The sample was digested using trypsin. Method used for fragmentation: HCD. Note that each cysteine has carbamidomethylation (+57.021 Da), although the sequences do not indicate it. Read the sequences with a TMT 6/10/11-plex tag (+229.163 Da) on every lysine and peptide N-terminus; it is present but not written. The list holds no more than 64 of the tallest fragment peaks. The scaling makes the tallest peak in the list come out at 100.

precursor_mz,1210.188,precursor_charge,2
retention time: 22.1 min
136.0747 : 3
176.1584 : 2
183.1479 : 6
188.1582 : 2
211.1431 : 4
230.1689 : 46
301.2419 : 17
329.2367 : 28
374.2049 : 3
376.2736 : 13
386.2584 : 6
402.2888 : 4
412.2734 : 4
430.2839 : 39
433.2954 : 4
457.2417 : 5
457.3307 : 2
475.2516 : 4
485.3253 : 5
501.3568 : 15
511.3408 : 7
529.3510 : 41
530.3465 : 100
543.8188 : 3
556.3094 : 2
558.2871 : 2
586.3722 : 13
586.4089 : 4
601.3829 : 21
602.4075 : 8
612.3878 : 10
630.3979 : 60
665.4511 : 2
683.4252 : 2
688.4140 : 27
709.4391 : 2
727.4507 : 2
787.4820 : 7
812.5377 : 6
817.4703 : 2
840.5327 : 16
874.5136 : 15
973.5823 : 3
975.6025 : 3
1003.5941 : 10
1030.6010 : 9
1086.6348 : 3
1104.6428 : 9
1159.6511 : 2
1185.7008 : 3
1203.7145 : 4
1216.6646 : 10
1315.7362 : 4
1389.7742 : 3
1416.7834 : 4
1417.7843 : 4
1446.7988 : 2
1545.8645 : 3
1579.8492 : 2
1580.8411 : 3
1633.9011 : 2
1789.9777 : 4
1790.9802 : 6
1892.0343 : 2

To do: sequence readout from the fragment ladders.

The neutral mass calculated from the precursor m/z 1210.188 and charge 2+ is 2418.361 Da.

y series from the C-terminal end, starting value H2O + H+ (19.018):
y1 376.2736: +357.2558 = K(+229.16)
y2 433.2954: +57.0218 = G
y3 530.3465: +97.0511 = P
y4 601.3829: +71.0364 = A
y5 688.4140: +87.0311 = S
y6 787.4820: +99.0680 = V
y7 874.5136: +87.0316 = S
y8 973.5823: +99.0687 = V
y9 1030.6010: +57.0187 = G
y10 1159.6511: +129.0501 = E
y11 1216.6646: +57.0135 = G
y12 1315.7362: +99.0716 = V
y13 1416.7834: +101.0472 = T
y14 1579.8492: +163.0658 = Y
y16 1789.9777: +210.1285 = tentatively L/I + P, order unknown
Gap between the last y ion and the whole peptide (MH+): 629.39 = an unassigned stretch

Series: b; read from: N-terminus; start: a proton (1.007):
b1 329.2367: +328.2294 = V with the terminal +229.16
b2 430.2839: +101.0472 = T
b3 529.3510: +99.0671 = V
b4 630.3979: +101.0469 = T
b5 727.4507: +97.0528 = P
b6 840.5327: +113.0820 = L/I
b7 1003.5941: +163.0614 = Y
b8 1104.6428: +101.0487 = T
b9 1203.7145: +99.0717 = V
b? 1389.7742: +186.0597 = tentatively W, or A + D, or E + G, order unknown
b? 1446.7988: +57.0246 = G
b? 1545.8645: +99.0657 = V

Result: VTVTPIYTVGEGVSVSAPGK, 2418.378 Da (calculated). The ladders do not distinguish L from I.

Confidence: very strong, 99%
Peak assignments:
mz,ion
136.07,Imm-Y
183.15,int(PI-CO)
211.14,int(PI)
230.17,whole tag
301.24,a1
329.24,b1
374.20,int(PIY)
376.27,y1
402.29,a2
412.27,b2-H2O
430.28,b2
433.30,y2
475.25,int(TPIY)
501.36,a3
511.34,b3-H2O
529.35,b3
530.35,y3
601.38,y4
602.41,a4
612.39,b4-H2O
630.40,b4
688.41,y5
709.44,b5-H2O
727.45,b5
787.48,y6
812.54,a6
840.53,b6
874.51,y7
973.58,y8
975.60,a7
1003.59,b7
1030.60,y9
1086.63,b8-H2O
1104.64,b8
1159.65,y10
1185.70,b9-H2O
1203.71,b9
1216.66,y11
1315.74,y12
1389.77,b11
1416.78,y13
1417.78,y13 13C
1446.80,b12
1545.86,b13
1579.85,y14
1580.84,y14 13C
1789.98,y16
1790.98,y16 13C